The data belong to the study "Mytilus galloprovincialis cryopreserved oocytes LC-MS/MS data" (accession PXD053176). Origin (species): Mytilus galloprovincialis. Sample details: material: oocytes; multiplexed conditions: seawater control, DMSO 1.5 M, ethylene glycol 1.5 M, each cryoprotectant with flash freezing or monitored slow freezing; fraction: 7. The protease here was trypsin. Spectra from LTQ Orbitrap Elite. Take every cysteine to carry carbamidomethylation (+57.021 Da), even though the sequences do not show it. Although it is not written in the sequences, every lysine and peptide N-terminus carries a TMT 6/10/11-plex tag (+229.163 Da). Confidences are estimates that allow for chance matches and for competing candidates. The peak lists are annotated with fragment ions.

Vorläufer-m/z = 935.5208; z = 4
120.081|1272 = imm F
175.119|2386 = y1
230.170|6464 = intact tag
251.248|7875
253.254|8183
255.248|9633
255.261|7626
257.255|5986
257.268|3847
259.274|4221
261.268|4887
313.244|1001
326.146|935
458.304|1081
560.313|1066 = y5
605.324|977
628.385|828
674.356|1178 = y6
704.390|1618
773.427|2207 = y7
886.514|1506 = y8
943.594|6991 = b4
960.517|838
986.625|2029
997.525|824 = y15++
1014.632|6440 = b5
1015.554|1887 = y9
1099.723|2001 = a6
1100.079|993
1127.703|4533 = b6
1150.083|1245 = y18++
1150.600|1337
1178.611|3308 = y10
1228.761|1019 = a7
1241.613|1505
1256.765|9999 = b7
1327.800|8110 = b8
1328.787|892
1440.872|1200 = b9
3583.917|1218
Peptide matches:
1. QKVEAIEAITGFETNNKYEIVNSLGQR, 99%
Error: -0.5 ppm | Intensity explained: 49% | Cleavages seen: 14 of 26 | Source protein: Phospholipid scramblase (MGAL_10B076445, A0A8B6E707) | Protein positions: 59-85 | Precursor neutral mass: 3738.054 Da | Residues whose order the peaks leave open: Q1-E4, T10-F12, E13-K17, S23-Q26